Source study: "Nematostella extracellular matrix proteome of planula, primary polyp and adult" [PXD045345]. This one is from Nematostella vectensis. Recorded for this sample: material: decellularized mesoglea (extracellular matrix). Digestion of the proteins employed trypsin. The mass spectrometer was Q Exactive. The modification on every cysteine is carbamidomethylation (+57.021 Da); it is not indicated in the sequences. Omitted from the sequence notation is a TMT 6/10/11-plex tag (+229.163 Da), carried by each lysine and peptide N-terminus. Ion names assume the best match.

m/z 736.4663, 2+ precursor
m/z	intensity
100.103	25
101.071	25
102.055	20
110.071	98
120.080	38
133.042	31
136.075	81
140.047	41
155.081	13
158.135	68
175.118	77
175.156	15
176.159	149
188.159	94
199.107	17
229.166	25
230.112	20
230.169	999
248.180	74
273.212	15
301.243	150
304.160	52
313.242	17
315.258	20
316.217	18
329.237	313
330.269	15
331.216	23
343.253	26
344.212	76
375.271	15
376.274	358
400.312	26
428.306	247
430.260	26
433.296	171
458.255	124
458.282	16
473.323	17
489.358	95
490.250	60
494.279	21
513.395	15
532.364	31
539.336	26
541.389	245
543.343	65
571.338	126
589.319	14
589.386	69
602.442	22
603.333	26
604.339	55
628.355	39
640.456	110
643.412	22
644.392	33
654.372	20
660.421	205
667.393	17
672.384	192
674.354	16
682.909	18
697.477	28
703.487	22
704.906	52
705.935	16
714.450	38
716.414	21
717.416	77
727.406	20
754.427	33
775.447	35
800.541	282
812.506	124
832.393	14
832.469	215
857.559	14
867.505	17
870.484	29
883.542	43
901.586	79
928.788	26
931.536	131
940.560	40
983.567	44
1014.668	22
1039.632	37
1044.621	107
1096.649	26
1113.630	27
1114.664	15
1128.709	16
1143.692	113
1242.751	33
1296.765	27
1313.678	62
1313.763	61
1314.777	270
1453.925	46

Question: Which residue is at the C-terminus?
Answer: Lysine (K).

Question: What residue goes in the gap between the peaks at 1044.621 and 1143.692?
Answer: The peaks are 99.071 apart, matching valine (V) with residue mass 99.068.

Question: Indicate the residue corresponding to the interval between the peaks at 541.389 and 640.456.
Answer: The residue matching the gap of 99.067 is valine (V), residue mass 99.068.

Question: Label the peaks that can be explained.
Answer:
- intact tag, 230.169
- y1, 376.274
- b1, 329.237
- b2, 428.306
- b3, 541.389
- y7, 832.469
- y5, 660.421
- y2, 433.296
- a1, 301.243
- y8, 931.536
- b6, 812.506
- y10, 1143.692
- b4, 640.456
- y9, 1044.621
- y4, 589.386
- b7, 883.542
- b8, 940.560
- b9, 1039.632
- y6, 775.447
- y3, 532.364
- b5, 697.477
- b10, 1096.649
- a2, 400.312
- a3, 513.395

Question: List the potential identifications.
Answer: VVLVGDAGVGK
Confidence: 0.99

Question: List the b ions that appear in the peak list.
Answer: b1, b2, b3, b4, b5, b6, b7, b8, b9 and b10.

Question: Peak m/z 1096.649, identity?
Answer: The signal at m/z 1096.649 is annotated b10: the first 10 residues (VVLVGDAGVG), charge 1+.